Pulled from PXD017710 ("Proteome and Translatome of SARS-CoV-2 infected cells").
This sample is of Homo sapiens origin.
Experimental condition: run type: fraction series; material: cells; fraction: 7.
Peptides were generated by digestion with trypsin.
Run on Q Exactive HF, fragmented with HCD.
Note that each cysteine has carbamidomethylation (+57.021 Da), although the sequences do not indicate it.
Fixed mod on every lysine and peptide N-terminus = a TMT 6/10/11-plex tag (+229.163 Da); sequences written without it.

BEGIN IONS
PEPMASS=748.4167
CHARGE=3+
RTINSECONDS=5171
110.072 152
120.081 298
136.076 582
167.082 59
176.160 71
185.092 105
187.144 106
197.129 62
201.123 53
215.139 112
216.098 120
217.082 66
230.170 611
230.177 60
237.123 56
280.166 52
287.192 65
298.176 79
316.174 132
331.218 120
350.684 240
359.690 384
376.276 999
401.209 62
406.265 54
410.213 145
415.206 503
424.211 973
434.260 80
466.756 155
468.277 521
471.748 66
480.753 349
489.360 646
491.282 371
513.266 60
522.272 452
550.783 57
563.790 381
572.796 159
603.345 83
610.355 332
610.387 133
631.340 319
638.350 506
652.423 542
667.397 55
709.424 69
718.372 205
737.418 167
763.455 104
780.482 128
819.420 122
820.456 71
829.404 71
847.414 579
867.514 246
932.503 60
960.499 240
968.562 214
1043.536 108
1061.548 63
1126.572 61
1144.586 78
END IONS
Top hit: THYSELTTLTSQYIK
Confidence in the match: 99%
Other possibilities: none in contention
Formula: C96[13C]8H165N21[15N]2O31; Theoretical neutral mass: 2242.2251 Da; Precursor error: +1.4 ppm; Backbone bonds with an ion: 13 of 14; Protein match: Plectin (PLEC, Q15149)
Peak labels: 376.276 = y1, 489.360 = y2, 652.423 = y3, 780.482 = y4, 867.514 = y5, 434.260 = y5^2, 968.562 = y6, 638.350 = y14^3, 331.218 = b1, 468.277 = b2, 631.340 = b3, 316.174 = b3^2, 718.372 = b4, 359.690 = b4^2, 847.414 = b5, 424.211 = b5^2, 960.499 = b6, 480.753 = b6^2, 1061.548 = b7, 763.455 = y4-17, 350.684 = b4-18^2, 829.404 = b5-18, 415.206 = b5-18^2, 471.748 = b6-18^2, 1043.536 = b7-18, 522.272 = b7-18^2, 1144.586 = b8-18, 572.796 = b8-18^2, 603.345 = a3, 819.420 = a5, 932.503 = a6, 187.144 = internal LT-28, 197.129 = internal LT-18, 215.139 = internal LT, 216.098 = internal SQ, 217.082 = internal SE, 110.072 = H immonium, 136.076 = Y immonium, 230.170 = intact tag